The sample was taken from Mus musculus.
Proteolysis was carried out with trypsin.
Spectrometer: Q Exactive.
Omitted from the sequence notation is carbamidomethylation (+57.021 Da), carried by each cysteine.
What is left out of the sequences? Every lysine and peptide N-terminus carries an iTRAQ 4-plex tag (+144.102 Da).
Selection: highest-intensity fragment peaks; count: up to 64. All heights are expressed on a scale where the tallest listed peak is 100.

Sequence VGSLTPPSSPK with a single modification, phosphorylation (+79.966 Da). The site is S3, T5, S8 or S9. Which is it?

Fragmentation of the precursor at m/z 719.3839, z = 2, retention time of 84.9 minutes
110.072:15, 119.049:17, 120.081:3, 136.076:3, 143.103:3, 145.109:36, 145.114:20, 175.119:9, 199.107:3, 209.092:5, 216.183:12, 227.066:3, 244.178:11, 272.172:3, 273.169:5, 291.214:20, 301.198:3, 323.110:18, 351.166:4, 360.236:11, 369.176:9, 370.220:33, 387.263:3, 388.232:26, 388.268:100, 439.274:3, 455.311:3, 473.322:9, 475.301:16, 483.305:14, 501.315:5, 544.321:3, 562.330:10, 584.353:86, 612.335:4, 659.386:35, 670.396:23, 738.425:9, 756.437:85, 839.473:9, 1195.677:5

The ion evidence from b3+ at 388.232 and b4+ at 501.315 matches a modified T5 and not a modification on S3. The site that agrees with y4+ at 562.330, y5+ at 659.386 and y6+ at 756.437 is T5 and not S8. Localization to T5 is in line with y3+ at 475.301, y5+ at 659.386 and y6+ at 756.437; localization to S9 is not. The site is T5, and the peptide is written VGSLT(ph)PPSSPK.

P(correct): 99%
What each peak is: 291.214 y1+, 388.268 y2+, 475.301 y3+, 562.330 y4+, 659.386 y5+, 756.437 y6+, 244.178 b1+, 301.198 b2+, 388.232 b3+, 501.315 b4+, 544.321 y4-H2O+, 738.425 y6-H2O+, 839.473 y7-H3PO4+, 370.220 b3-H2O+, 483.305 b4-H2O+, 584.353 b5-H3PO4+, 216.183 a1+, 360.236 a3+, 473.322 a4+, 670.396 p-H3PO4++, 369.176 internal PPSS, 145.109 cleaved tag